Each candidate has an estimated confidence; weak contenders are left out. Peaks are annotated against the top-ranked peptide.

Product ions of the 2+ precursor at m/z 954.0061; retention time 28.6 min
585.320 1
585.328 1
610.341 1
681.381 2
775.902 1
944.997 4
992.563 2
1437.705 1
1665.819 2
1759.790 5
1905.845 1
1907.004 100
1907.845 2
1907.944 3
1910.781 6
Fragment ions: 1907.004 is prec | 944.997 is prec-H2O++ | 992.563 is y9 | 1665.819 is y15 | 681.381 is y6 | 610.341 is y5 | 1437.705 is y13 | 585.328 is b5 | 775.902 is y14++
Best candidate: IKDLDENSPTLAHNAIR (0.90)
Modifications: none; Elemental formula: C81H135N25O28; Cleavages seen: 7 of 16; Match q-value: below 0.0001; Order not shown by the fragments: I1-K2, E6-S8, P9-L11, H13-R17

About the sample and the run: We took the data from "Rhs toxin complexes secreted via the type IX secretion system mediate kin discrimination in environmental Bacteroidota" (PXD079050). The sample analysed here came from Chryseobacterium nematophagum. Sample conditions: material: culture supernatant (secreted proteins); time: overnight culture; extract: TCA precipitation. The sample was digested using trypsin. Spectra from timsTOF HT.